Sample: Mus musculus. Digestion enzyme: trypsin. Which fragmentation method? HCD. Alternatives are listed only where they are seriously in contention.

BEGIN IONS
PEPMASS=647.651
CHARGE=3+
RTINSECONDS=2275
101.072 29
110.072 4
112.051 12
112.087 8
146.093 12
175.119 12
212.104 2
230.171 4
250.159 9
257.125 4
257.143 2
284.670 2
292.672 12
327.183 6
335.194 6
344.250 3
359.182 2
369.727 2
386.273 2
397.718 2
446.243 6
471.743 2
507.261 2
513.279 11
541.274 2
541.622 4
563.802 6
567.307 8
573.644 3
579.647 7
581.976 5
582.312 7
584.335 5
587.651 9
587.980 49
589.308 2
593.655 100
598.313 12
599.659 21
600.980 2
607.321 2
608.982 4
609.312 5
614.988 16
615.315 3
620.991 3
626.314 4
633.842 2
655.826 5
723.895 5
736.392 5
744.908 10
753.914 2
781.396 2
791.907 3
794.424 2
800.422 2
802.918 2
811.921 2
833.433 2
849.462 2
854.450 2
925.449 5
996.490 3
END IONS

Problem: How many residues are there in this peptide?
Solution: 15 amino acid residues.

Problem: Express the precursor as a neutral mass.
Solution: 1939.931 Da, found by subtracting 1.00728 from the m/z and multiplying the difference by 3.

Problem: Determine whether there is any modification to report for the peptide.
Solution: The answer is yes: a TMT 6/10/11-plex tag on the N-terminus, oxidation on M2 and phosphorylation on S4.

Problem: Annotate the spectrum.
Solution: 175.12 y(1) +R, 513.28 y(5), 257.14 y(5) 2+, 335.19 y(6) 2+ +R, 471.74 y(9) 2+ +GSE, 507.26 y(10) 2+ +A, 563.80 y(11) 2+ +I, 386.27 b(1) +[+229.1629]-R, 781.40 y(7)-NH3, 925.45 y(9)-NH3, 996.49 y(10)-NH3, 598.31 y(12)-H3PO4 2+, 655.83 y(13)-H3PO4 2+, 584.34 b(3)-CH4SO, 359.18 b(4)-H3PO4 2+, 614.99 precursor-H3PO4 3+, 626.31 precursor-CH4SO 3+, 112.09 immonium R-NH3, 230.17 tag ion

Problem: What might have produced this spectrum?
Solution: [+229.1629]-RM[+15.9949]DS[+79.9663]IAGSERPGPSR
Match probability: 0.99

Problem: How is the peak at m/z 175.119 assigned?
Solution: Peak m/z 175.119 -> y(1): the last residue (R), charge 1+.